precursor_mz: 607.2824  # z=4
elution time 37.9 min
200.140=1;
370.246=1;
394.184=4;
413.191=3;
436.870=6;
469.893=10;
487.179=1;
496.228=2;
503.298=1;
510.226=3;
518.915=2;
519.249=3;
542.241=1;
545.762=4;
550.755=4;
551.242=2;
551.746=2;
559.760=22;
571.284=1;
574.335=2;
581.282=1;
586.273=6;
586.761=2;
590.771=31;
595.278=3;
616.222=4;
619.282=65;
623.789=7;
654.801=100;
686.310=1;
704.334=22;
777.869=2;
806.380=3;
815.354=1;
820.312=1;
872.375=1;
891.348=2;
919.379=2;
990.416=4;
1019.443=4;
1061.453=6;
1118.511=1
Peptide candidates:
#1 YEFAVQSHGVDMDGPFGSVVER 60%
Measured neutral mass: 2425.100 Da
Interpreted peaks: [(559.760, "b10++"), (1019.443, "b9"), (550.755, "b10-H2O++"), (510.226, "b9++"), (919.379, "b17++"), (551.746, "b10-NH3++ isotope"), (551.242, "b10-NH3++"), (1118.511, "b10")]

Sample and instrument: The digesting enzyme was trypsin. Spectra were recorded on LTQ Orbitrap using CID fragmentation.